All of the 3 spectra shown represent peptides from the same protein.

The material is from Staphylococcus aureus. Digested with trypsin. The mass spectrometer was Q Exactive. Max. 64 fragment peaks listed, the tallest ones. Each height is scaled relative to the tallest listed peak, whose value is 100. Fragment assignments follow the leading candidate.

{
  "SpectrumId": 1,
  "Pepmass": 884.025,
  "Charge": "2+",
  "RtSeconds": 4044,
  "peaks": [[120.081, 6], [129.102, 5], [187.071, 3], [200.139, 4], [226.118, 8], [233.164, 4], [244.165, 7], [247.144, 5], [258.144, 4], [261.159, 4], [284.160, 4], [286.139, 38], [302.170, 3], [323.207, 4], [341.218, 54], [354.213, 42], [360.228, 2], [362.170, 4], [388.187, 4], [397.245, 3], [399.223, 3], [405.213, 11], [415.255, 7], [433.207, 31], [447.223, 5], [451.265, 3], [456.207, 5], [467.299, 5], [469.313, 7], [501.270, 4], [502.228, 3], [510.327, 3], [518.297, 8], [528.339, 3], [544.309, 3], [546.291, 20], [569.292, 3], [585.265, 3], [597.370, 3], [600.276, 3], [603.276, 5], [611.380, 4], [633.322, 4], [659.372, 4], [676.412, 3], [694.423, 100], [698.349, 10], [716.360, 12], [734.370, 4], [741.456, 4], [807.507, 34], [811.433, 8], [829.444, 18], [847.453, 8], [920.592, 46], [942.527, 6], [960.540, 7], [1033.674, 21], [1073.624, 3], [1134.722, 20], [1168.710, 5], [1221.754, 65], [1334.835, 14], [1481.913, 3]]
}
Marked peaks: {"244.165": "y(2) +PK", "341.218": "y(3) +P", "469.313": "y(4) +K", "597.370": "y(6) +GA", "694.423": "y(7) +P", "807.507": "y(8) +I", "920.592": "y(9) +L", "1033.674": "y(10) +I", "1134.722": "y(11) +T", "1221.754": "y(12) +S", "611.380": "y(12)^2", "1334.835": "y(13) +I", "1481.913": "y(14) +F", "741.456": "y(14)^2", "187.071": "b(2) +AD", "286.139": "b(3) +V", "433.207": "b(4) +F", "546.291": "b(5) +I", "633.322": "b(6) +S", "734.370": "b(7) +T", "847.453": "b(8) +I", "960.540": "b(9) +L", "1073.624": "b(10) +I", "129.102": "y(1)-H2O", "323.207": "y(3)-H2O", "716.360": "b(7)-H2O", "829.444": "b(8)-H2O", "942.527": "b(9)-H2O", "258.144": "a(3)", "405.213": "a(4)", "518.297": "a(5)", "200.139": "int AK", "226.118": "int PGA", "233.164": "int FI-CO", "247.144": "int VF", "261.159": "int FI", "284.160": "int IST-H2O", "302.170": "int IST", "354.213": "int PGAK", "360.228": "int VFI", "362.170": "int DVF", "415.255": "int ISTI", "451.265": "int PGAKP", "120.081": "immonium F"}
Proposed peptides:
- ADVFISTILIPGAKPPK 99%

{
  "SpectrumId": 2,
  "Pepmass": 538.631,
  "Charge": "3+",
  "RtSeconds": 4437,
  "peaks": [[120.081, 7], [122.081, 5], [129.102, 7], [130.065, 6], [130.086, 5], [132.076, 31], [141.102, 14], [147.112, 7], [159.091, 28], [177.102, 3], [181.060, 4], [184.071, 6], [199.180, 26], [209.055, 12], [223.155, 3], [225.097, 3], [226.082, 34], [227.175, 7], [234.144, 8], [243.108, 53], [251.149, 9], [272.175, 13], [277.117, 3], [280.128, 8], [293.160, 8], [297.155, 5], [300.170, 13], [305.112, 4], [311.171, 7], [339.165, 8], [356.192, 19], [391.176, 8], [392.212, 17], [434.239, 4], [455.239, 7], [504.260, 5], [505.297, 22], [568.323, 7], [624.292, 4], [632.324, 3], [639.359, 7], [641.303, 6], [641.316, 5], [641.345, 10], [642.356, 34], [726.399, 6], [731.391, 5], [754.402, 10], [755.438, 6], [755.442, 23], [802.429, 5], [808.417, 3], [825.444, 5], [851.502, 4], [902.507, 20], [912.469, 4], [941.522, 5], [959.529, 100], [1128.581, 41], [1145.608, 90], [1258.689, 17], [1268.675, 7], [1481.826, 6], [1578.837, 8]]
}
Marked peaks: {"147.112": "y(1) +K", "234.144": "y(2) +S", "392.212": "y(4) +AS", "505.297": "y(5) +L", "642.356": "y(6) +H", "755.442": "y(7) +L", "902.507": "y(8) +F", "959.529": "y(9) +G", "1145.608": "y(10) +W", "1258.689": "y(11) +I", "243.108": "b(2) +NQ", "356.192": "b(3) +I", "129.102": "y(1)-H2O", "130.086": "y(1)-NH3", "941.522": "y(9)-H2O", "1128.581": "y(10)-NH3", "1481.826": "y(13)-H2O", "225.097": "b(2)-H2O", "226.082": "b(2)-NH3", "339.165": "b(3)-NH3", "199.180": "int II-CO", "223.155": "int LH-CO", "227.175": "int II", "251.149": "int LH", "272.175": "int IW-CO", "300.170": "int IW", "391.176": "int WGF", "455.239": "int GFLH", "504.260": "int IWGF", "120.081": "immonium F", "159.091": "immonium W"}
Proposed peptides:
- NQIIWGFLHLASSK 99%

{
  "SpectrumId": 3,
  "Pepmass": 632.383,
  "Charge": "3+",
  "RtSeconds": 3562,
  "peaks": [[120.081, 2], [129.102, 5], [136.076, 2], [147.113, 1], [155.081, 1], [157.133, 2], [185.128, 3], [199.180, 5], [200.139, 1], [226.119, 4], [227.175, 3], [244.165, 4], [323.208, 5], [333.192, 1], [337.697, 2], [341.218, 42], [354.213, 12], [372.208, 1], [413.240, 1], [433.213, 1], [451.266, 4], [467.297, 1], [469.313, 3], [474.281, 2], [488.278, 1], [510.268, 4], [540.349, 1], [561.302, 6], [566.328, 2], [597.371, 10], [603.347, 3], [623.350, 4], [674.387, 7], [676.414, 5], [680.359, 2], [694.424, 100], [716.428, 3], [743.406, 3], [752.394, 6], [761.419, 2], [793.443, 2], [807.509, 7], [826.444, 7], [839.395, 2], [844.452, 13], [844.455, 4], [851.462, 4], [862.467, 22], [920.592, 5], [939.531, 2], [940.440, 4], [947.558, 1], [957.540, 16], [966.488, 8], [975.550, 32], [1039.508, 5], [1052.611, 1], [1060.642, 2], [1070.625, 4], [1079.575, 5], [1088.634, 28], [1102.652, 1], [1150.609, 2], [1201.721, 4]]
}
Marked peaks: {"147.113": "y(1) +K", "244.165": "y(2) +P", "341.218": "y(3) +P", "469.313": "y(4) +K", "540.349": "y(5) +A", "597.371": "y(6) +G", "694.424": "y(7) +P", "807.509": "y(8) +I", "920.592": "y(9) +L", "200.139": "b(2) +KA", "561.302": "b(5) +DVF", "674.387": "b(6) +I", "337.697": "b(6)^2", "761.419": "b(7) +S", "862.467": "b(8) +T", "975.550": "b(9) +I", "488.278": "b(9)^2", "1088.634": "b(10) +L", "1201.721": "b(11) +I", "129.102": "y(1)-H2O", "323.208": "y(3)-H2O", "743.406": "b(7)-H2O", "372.208": "b(7)-H2O^2", "844.455": "b(8)-H2O", "957.540": "b(9)-H2O", "1070.625": "b(10)-H2O", "947.558": "a(9)", "1060.642": "a(10)", "155.081": "int PG", "199.180": "int IL-CO", "226.119": "int PGA", "227.175": "int IL", "354.213": "int PGAK", "451.266": "int PGAKP", "120.081": "immonium F"}
Proposed peptides:
- KADVFISTILIPGAKPPK 99%

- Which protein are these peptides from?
  Alanine dehydrogenase 1 (ald1, P63478).

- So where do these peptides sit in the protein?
  NQIIWGFLHLASSK (86-99), KADVFISTILIPGAKPPK (232-249), ADVFISTILIPGAKPPK (233-249).

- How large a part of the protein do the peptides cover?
  Coverage: 32 of 372 residues, 9%.